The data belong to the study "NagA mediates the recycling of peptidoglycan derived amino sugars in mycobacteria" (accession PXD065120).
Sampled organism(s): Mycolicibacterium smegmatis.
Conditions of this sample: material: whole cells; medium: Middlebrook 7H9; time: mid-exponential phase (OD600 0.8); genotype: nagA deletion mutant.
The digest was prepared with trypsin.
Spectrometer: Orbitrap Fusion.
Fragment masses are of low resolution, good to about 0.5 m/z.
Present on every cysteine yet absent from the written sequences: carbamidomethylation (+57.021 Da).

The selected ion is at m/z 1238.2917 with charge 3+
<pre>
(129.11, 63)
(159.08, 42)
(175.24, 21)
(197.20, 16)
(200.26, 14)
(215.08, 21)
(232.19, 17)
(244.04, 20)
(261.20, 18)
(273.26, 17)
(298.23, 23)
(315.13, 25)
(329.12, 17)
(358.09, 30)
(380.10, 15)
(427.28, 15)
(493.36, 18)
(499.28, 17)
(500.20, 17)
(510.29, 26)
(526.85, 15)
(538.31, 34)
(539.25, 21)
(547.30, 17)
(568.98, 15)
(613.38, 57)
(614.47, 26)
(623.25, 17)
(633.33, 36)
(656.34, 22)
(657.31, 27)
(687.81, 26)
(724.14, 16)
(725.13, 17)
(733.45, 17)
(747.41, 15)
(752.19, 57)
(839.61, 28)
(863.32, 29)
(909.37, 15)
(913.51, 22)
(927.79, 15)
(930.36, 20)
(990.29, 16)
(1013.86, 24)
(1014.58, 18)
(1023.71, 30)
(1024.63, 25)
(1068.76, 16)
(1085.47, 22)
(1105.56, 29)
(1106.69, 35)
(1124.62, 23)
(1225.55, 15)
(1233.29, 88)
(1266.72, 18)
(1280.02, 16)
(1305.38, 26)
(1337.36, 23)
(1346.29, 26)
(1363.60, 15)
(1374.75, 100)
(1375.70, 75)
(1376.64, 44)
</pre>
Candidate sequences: {"LTELRPPTDLEAQLFENGWKPGDAWTAETTLGR": "almost certain"}
Molecular formula: C166H254N44O53
Error: -0.0 ppm
Intensity explained: 39%
Backbone bonds with an ion: 15 of 32
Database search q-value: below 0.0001
Protein match: DNA-directed RNA polymerase subunit beta' (rpoC, A0QS66)
Location: 637-669
Taxon: Mycolicibacterium smegmatis
Observed mass: 3711.853 Da
Residues the ladder does not order: L1-T2, E3-R5, P6-D9, A12-L14, N17-W19, P21-D23, A24-T26, A27-E28, T29-L31
Identified fragments:
| m/z | ion |
|---|---|
| 159.08 | imm W |
| 175.24 | y_1 |
| 197.20 | b_2-H2O |
| 215.08 | b_2 |
| 232.19 | y_2 |
| 547.30 | y_5 |
| 568.98 | b_10++ |
| 613.38 | b_5 |
| 614.47 | b_5 13C |
| 633.33 | b_11++ |
| 747.41 | y_7 |
| 752.19 | y_14++ |
| 863.32 | b_15++ |
| 927.79 | b_16++ |
| 1023.71 | b_9 |
| 1024.63 | b_9 13C |
| 1068.76 | y_19++ |
| 1105.56 | y_10 |
| 1374.75 | y_13 |
| 1375.70 | y_13 13C |